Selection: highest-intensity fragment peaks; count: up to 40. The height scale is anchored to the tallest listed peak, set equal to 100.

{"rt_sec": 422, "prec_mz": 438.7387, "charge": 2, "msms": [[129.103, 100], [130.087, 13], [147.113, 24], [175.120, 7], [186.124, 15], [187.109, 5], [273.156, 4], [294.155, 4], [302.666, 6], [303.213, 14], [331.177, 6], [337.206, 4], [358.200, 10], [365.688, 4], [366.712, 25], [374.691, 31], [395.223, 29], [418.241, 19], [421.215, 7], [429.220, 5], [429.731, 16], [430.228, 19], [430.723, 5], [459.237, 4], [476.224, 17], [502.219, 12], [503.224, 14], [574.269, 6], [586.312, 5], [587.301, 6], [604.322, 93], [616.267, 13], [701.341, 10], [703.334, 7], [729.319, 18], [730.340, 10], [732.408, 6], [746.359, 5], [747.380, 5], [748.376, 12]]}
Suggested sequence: SGKWDRK
Match probability: 99%
Next best: none in contention
Molecular formula: C38H61N13O11
Monoisotopic mass: 875.4613 Da
Precursor mass error: +1.7 ppm
Intensity explained: 68%
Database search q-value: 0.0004
Protein match: D-3-phosphoglycerate dehydrogenase (serA, Q6LWW6)
Taxon: Methanococcus maripaludis
Order taken from the database: none
Fragment ions: 147.113: y1; 303.213: y2; 418.241: y3; 604.322: y4; 302.666: y4(2+); 366.712: y5(2+); 395.223: y6(2+); 273.156: b3; 459.237: b4; 574.269: b5; 365.688: b6(2+); 129.103: y1-H2O; 130.087: y1-NH3; 586.312: y4-H2O; 587.301: y4-NH3; 294.155: y4-NH3(2+); 358.200: y5-NH3(2+); 429.731: precursor-H2O(2+); 430.228: precursor-NH3(2+); 186.124: internal-GK

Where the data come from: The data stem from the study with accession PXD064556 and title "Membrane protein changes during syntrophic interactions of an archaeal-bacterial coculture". Species listed for the study: Nitratidesulfovibrio vulgaris str. Hildenborough and Methanococcus maripaludis S2. Experimental condition: treatment: monoculture; material: whole cells; medium: CCMA medium, anaerobic, 37 °C; time: stationary phase. Digestion: trypsin. Spectra were recorded on Orbitrap Exploris 480 using HCD fragmentation.